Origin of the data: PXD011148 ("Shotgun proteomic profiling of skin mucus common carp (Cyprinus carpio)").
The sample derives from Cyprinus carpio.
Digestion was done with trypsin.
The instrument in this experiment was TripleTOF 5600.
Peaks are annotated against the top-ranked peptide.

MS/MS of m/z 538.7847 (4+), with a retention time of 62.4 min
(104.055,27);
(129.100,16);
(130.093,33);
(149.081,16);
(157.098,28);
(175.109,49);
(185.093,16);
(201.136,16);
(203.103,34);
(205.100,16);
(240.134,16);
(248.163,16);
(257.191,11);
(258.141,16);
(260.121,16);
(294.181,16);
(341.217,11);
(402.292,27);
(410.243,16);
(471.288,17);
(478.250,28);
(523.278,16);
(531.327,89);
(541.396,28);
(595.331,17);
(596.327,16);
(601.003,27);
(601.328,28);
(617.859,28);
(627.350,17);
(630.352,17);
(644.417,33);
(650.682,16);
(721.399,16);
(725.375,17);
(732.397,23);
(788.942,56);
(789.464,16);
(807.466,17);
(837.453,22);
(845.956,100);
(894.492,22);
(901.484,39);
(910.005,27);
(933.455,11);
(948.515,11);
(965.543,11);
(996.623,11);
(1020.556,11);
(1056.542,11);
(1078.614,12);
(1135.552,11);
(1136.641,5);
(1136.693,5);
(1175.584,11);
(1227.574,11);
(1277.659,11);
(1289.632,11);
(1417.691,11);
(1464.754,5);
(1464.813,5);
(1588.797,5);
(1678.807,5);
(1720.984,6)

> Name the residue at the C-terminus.
Arginine [R].

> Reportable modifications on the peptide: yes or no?
No, none to report.

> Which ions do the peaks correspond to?
104.055 (M immonium) | 175.109 (a2) | 185.093 (b2-H2O) | 203.103 (b2) | 531.327 (y4) | 617.859 (y10^2) | 644.417 (y5) | 650.682 (y16^3) | 732.397 (y12^2) | 788.942 (y13^2) | 789.464 (y6-H2O) | 807.466 (y6) | 837.453 (y14-NH3^2) | 845.956 (y14^2) | 894.492 (y7) | 901.484 (y15-NH3^2) | 910.005 (y15^2) | 948.515 (y8-NH3) | 965.543 (y8) | 1078.614 (y9)

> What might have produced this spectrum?
1) TTMQNLNDRLASYLEKVR - confident, 99%

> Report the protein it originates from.
Keratin, type I cytoskeletal 19-like (LOC109047303, A0A8C2CX00), residues 84 to 101.